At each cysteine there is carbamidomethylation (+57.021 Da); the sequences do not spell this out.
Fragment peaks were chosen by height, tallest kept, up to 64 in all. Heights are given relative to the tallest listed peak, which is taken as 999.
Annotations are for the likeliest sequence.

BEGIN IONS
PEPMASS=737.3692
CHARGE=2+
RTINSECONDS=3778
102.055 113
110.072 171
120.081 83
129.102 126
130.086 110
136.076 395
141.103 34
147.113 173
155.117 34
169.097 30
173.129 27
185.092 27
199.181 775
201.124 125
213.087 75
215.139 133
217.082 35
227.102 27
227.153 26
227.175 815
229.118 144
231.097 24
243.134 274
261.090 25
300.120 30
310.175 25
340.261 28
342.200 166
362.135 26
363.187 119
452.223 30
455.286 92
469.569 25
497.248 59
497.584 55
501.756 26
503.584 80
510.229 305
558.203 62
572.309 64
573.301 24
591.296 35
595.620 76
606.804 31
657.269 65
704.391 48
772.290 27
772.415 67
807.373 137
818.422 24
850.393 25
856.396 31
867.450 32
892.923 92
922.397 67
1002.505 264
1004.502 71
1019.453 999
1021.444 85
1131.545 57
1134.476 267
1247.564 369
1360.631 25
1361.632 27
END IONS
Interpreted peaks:
102.055,E immonium
129.102,y1-H2O
130.086,y1-NH3
147.113,y1
185.092,internal-DP-CO
199.181,a2
201.124,internal-LD-CO
213.087,internal-DP
217.082,internal-SE
227.175,b2
229.118,internal-LD
300.120,internal-PN[Deamidated]S
340.261,b3
342.200,internal-LLD
363.187,y3
455.286,b4
510.229,y9++
558.203,internal-PN[Deamidated]SEE
591.296,y5
657.269,internal-PN[Deamidated]SEEV
807.373,y7
922.397,y8
1019.453,y9
1134.476,y10
1247.564,y11
Match: ILLDPN[Deamidated]SEEVSEK (high)
Mods: deamidation on N6 | Explained intensity: 66% | Protein's organism: Homo sapiens | Order not shown by the fragments: S7-E8, E9-V10, S11-E12

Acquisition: The sample under study is from Homo sapiens. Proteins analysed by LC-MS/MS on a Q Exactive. Enzyme used for proteolysis: trypsin. Ion dissociation was performed by HCD.